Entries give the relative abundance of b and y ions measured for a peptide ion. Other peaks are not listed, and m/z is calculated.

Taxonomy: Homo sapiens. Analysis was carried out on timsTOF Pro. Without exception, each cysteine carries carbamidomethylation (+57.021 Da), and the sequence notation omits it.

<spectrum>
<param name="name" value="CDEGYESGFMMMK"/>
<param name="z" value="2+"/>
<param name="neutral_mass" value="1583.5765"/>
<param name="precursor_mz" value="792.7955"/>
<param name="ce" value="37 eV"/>
<ms2>
  <peak mz="276.065" intensity="957" label="b2"/>
  <peak mz="278.153" intensity="390" label="y2"/>
  <peak mz="405.107" intensity="694" label="b3"/>
  <peak mz="409.194" intensity="496" label="y3"/>
  <peak mz="462.129" intensity="765" label="b4"/>
  <peak mz="540.234" intensity="581" label="y4"/>
  <peak mz="625.192" intensity="312" label="b5"/>
  <peak mz="687.303" intensity="545" label="y5"/>
  <peak mz="744.324" intensity="390" label="y6"/>
  <peak mz="754.235" intensity="369" label="b6"/>
  <peak mz="831.356" intensity="673" label="y7"/>
  <peak mz="841.267" intensity="609" label="b7"/>
  <peak mz="960.399" intensity="786" label="y8"/>
  <peak mz="1045.357" intensity="517" label="b9"/>
  <peak mz="1123.462" intensity="220" label="y9"/>
  <peak mz="1176.397" intensity="269" label="b10"/>
  <peak mz="1180.484" intensity="255" label="y10"/>
  <peak mz="1307.438" intensity="673" label="b11"/>
  <peak mz="1309.526" intensity="645" label="y11"/>
  <peak mz="1424.553" intensity="999" label="y12"/>
</ms2>
</spectrum>

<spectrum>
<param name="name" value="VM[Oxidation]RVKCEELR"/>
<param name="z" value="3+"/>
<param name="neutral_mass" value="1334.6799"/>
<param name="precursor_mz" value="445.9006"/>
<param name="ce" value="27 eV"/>
<ms2>
  <peak mz="288.203" intensity="310" label="y2"/>
  <peak mz="417.246" intensity="999" label="y3"/>
  <peak mz="467.245" intensity="335" label="y7^2+"/>
  <peak mz="502.281" intensity="360" label="b4"/>
  <peak mz="545.295" intensity="880" label="y8^2+"/>
  <peak mz="546.288" intensity="285" label="y4"/>
  <peak mz="790.406" intensity="260" label="b6"/>
</ms2>
</spectrum>

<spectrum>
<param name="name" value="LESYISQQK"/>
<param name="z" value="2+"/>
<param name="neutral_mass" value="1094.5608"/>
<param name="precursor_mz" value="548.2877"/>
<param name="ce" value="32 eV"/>
<ms2>
  <peak mz="243.134" intensity="574" label="b2"/>
  <peak mz="330.166" intensity="296" label="b3"/>
  <peak mz="403.230" intensity="777" label="y3"/>
  <peak mz="490.262" intensity="999" label="y4"/>
  <peak mz="603.346" intensity="654" label="y5"/>
  <peak mz="766.409" intensity="413" label="y6"/>
  <peak mz="853.441" intensity="980" label="y7"/>
  <peak mz="982.484" intensity="703" label="y8"/>
</ms2>
</spectrum>

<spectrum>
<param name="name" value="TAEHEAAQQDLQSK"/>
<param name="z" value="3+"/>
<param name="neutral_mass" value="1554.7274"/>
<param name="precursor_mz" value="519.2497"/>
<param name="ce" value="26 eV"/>
<ms2>
  <peak mz="234.145" intensity="348" label="y2"/>
  <peak mz="359.690" intensity="245" label="y6^2+"/>
  <peak mz="362.203" intensity="476" label="y3"/>
  <peak mz="419.688" intensity="590" label="b8^2+"/>
  <peak mz="439.194" intensity="323" label="b4"/>
  <peak mz="475.287" intensity="363" label="y4"/>
  <peak mz="541.231" intensity="427" label="b10^2+"/>
  <peak mz="568.236" intensity="825" label="b5"/>
  <peak mz="590.314" intensity="999" label="y5"/>
  <peak mz="597.773" intensity="320" label="b11^2+"/>
  <peak mz="627.807" intensity="263" label="y11^2+"/>
  <peak mz="639.273" intensity="551" label="b6"/>
  <peak mz="692.329" intensity="252" label="y12^2+"/>
  <peak mz="710.310" intensity="164" label="b7"/>
  <peak mz="718.373" intensity="594" label="y6"/>
  <peak mz="727.847" intensity="164" label="y13^2+"/>
  <peak mz="838.369" intensity="288" label="b8"/>
  <peak mz="846.432" intensity="270" label="y7"/>
  <peak mz="917.469" intensity="231" label="y8"/>
  <peak mz="988.506" intensity="82" label="y9"/>
  <peak mz="1081.454" intensity="220" label="b10"/>
  <peak mz="1194.539" intensity="156" label="b11"/>
</ms2>
</spectrum>

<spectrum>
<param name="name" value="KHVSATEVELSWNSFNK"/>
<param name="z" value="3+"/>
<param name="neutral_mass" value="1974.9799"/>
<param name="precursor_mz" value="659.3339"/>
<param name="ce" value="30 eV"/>
<ms2>
  <peak mz="426.732" intensity="468" label="b8^2+"/>
  <peak mz="452.262" intensity="502" label="b4"/>
  <peak mz="495.256" intensity="737" label="y4"/>
  <peak mz="609.299" intensity="794" label="y5"/>
  <peak mz="753.389" intensity="999" label="b7"/>
  <peak mz="795.378" intensity="354" label="y6"/>
  <peak mz="852.457" intensity="240" label="b8"/>
  <peak mz="882.410" intensity="371" label="y7"/>
  <peak mz="981.500" intensity="234" label="b9"/>
  <peak mz="995.495" intensity="571" label="y8"/>
  <peak mz="1124.537" intensity="245" label="y9"/>
  <peak mz="1181.616" intensity="451" label="b11"/>
</ms2>
</spectrum>

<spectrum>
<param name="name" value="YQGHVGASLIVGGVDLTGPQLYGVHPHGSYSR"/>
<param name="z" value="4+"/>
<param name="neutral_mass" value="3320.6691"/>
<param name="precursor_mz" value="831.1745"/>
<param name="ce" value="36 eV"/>
<ms2>
  <peak mz="470.723" intensity="419" label="y8^2+"/>
  <peak mz="486.210" intensity="312" label="b4"/>
  <peak mz="512.246" intensity="381" label="y4"/>
  <peak mz="513.772" intensity="306" label="b10^2+"/>
  <peak mz="548.768" intensity="249" label="y10^2+"/>
  <peak mz="563.306" intensity="277" label="b11^2+"/>
  <peak mz="569.268" intensity="202" label="y5"/>
  <peak mz="585.278" intensity="293" label="b5"/>
  <peak mz="591.817" intensity="277" label="b12^2+"/>
  <peak mz="620.328" intensity="362" label="b13^2+"/>
  <peak mz="630.299" intensity="470" label="y11^2+"/>
  <peak mz="669.862" intensity="202" label="b14^2+"/>
  <peak mz="686.841" intensity="261" label="y12^2+"/>
  <peak mz="706.327" intensity="252" label="y6"/>
  <peak mz="713.337" intensity="183" label="b7"/>
  <peak mz="727.375" intensity="501" label="b15^2+"/>
  <peak mz="783.917" intensity="230" label="b16^2+"/>
  <peak mz="799.397" intensity="249" label="y14^2+"/>
  <peak mz="800.369" intensity="148" label="b8"/>
  <peak mz="803.379" intensity="999" label="y7"/>
  <peak mz="827.908" intensity="400" label="y15^2+"/>
  <peak mz="834.441" intensity="233" label="b17^2+"/>
  <peak mz="862.952" intensity="507" label="b18^2+"/>
  <peak mz="878.432" intensity="665" label="y16^2+"/>
  <peak mz="913.453" intensity="769" label="b9"/>
  <peak mz="934.974" intensity="214" label="y17^2+"/>
  <peak mz="940.438" intensity="261" label="y8"/>
  <peak mz="992.487" intensity="608" label="y18^2+"/>
  <peak mz="1026.537" intensity="287" label="b10"/>
  <peak mz="1039.507" intensity="208" label="y9"/>
  <peak mz="1042.021" intensity="249" label="y19^2+"/>
  <peak mz="1070.532" intensity="227" label="y20^2+"/>
  <peak mz="1096.528" intensity="208" label="y10"/>
  <peak mz="1099.043" intensity="485" label="y21^2+"/>
  <peak mz="1125.605" intensity="394" label="b11"/>
  <peak mz="1148.577" intensity="448" label="y22^2+"/>
  <peak mz="1182.627" intensity="255" label="b12"/>
  <peak mz="1239.648" intensity="249" label="b13"/>
  <peak mz="1259.592" intensity="233" label="y11"/>
  <peak mz="1338.716" intensity="211" label="b14"/>
  <peak mz="1372.676" intensity="180" label="y12"/>
  <peak mz="1453.743" intensity="98" label="b15"/>
</ms2>
</spectrum>